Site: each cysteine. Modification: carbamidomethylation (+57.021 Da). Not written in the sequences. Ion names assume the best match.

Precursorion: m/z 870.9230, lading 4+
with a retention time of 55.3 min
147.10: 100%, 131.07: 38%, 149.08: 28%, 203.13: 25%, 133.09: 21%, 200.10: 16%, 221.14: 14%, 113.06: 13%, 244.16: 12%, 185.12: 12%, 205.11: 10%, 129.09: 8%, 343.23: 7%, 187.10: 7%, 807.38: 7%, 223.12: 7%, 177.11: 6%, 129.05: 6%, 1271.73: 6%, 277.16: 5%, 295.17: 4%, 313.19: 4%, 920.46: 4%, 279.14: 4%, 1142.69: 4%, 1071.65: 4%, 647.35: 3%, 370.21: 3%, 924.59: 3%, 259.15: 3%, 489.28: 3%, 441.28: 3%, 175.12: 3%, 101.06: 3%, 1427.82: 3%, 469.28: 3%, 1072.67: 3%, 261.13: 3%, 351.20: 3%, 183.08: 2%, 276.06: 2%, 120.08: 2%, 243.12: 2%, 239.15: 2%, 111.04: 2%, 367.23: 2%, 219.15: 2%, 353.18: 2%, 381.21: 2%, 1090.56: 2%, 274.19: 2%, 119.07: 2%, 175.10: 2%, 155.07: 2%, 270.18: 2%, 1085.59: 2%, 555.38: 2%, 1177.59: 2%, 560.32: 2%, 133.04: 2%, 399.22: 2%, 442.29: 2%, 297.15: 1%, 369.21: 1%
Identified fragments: 175.12 is y1 +R; 274.19 is y2 +V; 489.28 is y4 +SQ; 560.32 is y5 +A; 647.35 is y6 +S; 807.38 is y7 +C; 920.46 is y8 +L; 1090.56 is y10 +GL; 1177.59 is y11 +S; 219.15 is a2; 120.08 is imm. F; 133.04 is imm. C(cam)
Putative peptide: FVPSQEGNICSVCDLAVIGADASGLLCSASQVR
Probability correct: 90%
Modifications: only the fixed ones
Formula: C145H238N42O51S3
Intensity explained: 7%
Backbone bonds with an ion: 9 of 32
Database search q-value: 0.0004
Observed mass: 3479.663 Da
Likely co-fragmented peptide: AQLGVEAFANALLVVPK (2+, m/z 870.51): 200.10 is b2; 244.16 is y2; 313.19 is b3; 343.23 is y3; 370.21 is b4; 469.28 is b5; 555.38 is y5; 924.59 is y9; 1071.65 is y10; 1142.69 is y11; 1271.73 is y12; 1427.82 is y14

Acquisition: Sampled organism(s): Arabidopsis thaliana. Sample details: material: anthers; time: flower stage 12-15; genotype: QQS overexpression (35S:QQS-GFP); extract: anti-GFP immunoprecipitation. Digestion enzyme: trypsin. Run on LTQ, fragmented with HCD.